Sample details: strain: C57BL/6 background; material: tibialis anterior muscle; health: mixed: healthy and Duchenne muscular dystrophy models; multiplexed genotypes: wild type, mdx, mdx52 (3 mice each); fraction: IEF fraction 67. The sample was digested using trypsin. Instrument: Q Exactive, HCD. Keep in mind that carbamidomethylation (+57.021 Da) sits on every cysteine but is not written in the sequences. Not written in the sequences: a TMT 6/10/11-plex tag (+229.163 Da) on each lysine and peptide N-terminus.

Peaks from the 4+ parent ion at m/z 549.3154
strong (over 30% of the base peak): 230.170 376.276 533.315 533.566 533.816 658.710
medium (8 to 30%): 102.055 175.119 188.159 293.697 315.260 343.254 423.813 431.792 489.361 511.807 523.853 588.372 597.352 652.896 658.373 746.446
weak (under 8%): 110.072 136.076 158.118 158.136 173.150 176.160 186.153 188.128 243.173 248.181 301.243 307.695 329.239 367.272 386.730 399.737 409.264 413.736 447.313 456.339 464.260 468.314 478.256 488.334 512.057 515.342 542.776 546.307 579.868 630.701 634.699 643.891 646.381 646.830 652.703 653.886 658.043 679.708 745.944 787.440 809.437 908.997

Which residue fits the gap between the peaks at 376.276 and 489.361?
They sit 113.085 apart, and that matches leucine or isoleucine (L/I) (residue mass 113.084).

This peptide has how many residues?
Its length is 12 residues.

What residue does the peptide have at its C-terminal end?
That is lysine (K).

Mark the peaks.
376.276 → y1
489.361 → y2
423.813 → y3^2
488.334 → y4^2
523.853 → y5^2
588.372 → y6^2
652.896 → y7^2
329.239 → b1
243.173 → b2^2
307.695 → b3^2
515.342 → y5-NH3^2
643.891 → y7-H2O^2
468.314 → b2-NH3
597.352 → b3-NH3
301.243 → a1
533.315 → prec-CH4SO^4
102.055 → Imm-E
230.170 → intact tag
533.566 → prec-CH4SO^4 13C
533.816 → prec-CH4SO^4 13C2

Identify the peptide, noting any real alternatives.
VREM(+15.99)EEEAEKLK
Reliability: secure

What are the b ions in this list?
b1, b2 and b3.